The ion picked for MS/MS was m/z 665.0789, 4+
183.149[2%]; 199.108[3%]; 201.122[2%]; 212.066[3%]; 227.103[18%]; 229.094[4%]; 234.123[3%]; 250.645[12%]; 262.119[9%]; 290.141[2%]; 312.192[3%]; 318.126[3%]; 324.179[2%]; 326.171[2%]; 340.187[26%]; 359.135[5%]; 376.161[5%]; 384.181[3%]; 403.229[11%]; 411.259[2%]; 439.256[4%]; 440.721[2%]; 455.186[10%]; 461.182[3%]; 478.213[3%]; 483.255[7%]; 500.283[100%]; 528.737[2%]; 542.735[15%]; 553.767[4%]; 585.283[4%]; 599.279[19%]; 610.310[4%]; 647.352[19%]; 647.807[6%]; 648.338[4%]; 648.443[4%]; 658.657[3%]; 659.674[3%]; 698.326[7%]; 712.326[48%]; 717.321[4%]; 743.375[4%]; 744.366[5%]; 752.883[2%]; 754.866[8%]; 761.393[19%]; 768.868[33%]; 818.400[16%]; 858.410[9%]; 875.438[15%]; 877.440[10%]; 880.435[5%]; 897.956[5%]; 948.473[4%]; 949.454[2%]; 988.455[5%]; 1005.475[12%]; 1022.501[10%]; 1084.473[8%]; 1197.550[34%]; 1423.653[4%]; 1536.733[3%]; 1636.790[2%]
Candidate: MWHYVTHELPELVFNNFPLDR (0.99)
Elemental formula: C125H177N31O32S; Precursor error: -1.2 ppm; Intensity explained: 83%; Bond coverage: 16 of 20; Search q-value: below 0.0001; Protein match: S-formylglutathione hydrolase (fghA, A1AXZ2); Neutral mass: 2656.286 Da
Interpreted peaks: 199.108 [int(PE-CO)]; 201.122 [int(VT)]; 227.103 [int(PE)]; 229.094 [int(NN)]; 234.123 [int(FN-CO)]; 250.645 [y4^2]; 262.119 [int(FN)]; 290.141 [y2]; 318.126 [b2]; 324.179 [y5^2]; 326.171 [int(PLD)]; 340.187 [int(ELP)]; 376.161 [int(FNN)]; 403.229 [y3]; 439.256 [int(PELV)]; 455.186 [b3]; 478.213 [b7^2]; 483.255 [y4-NH3]; 500.283 [y4]; 542.735 [b8^2]; 599.279 [b9^2]; 647.352 [y5]; 647.807 [b10^2]; 712.326 [b11^2]; 717.321 [b5]; 743.375 [y6-H2O]; 744.366 [y6-NH3]; 761.393 [y6]; 768.868 [b12^2]; 818.400 [b13^2]; 858.410 [y7-NH3]; 875.438 [y7]; 1005.475 [y8-NH3]; 1022.501 [y8]; 1084.473 [b8]; 1197.550 [b9]; 1423.653 [b11]; 1536.733 [b12]

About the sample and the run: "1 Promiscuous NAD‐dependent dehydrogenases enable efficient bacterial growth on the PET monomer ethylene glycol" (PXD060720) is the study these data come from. Organism(s): Paracoccus denitrificans SD1. Sample conditions: material: cells. Protein cleavage by trypsin. How were the spectra acquired? On Orbitrap Exploris 480, using HCD.